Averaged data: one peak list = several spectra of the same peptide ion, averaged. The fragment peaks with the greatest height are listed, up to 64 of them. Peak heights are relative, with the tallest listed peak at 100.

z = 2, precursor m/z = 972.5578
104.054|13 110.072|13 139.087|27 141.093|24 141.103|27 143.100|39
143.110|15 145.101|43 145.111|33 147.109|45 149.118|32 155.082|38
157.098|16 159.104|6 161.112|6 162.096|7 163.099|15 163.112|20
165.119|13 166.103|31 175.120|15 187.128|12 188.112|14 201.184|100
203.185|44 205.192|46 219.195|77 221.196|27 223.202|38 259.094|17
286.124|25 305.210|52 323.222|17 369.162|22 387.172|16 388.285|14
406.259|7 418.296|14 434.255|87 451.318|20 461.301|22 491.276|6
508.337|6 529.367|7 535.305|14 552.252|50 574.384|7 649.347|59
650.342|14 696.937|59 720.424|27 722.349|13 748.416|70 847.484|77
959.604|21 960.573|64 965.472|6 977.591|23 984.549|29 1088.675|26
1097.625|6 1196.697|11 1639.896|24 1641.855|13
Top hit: [iTRAQ8plex]-ETNVVLK[iTRAQ8plex]PGMTF (prob. 0.99)
Modifications: an iTRAQ 8-plex tag on the N-terminus and an iTRAQ 8-plex tag on K7
Theoretical neutral mass: 1943.1011 Da
Intensity explained: 38%
Bond coverage: 7 of 11
From protein: Methionine aminopeptidase (map, P0AE18)
Location: 190-201
Fragment assignments:
104.05 → immonium M
286.12 → PGM internal
305.21 → cleaved tag
387.17 → PGMT internal
406.26 → a1
434.26 → b1
535.31 → b2
552.25 → y5
649.35 → b3
650.34 → b3 13C
696.94 → b7++
720.42 → a4
748.42 → b4
847.48 → b5
960.57 → b6
984.55 → y6
1097.63 → y7
1196.70 → y8

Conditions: In terms of species, the sample is from Escherichia coli. These are HCD spectra.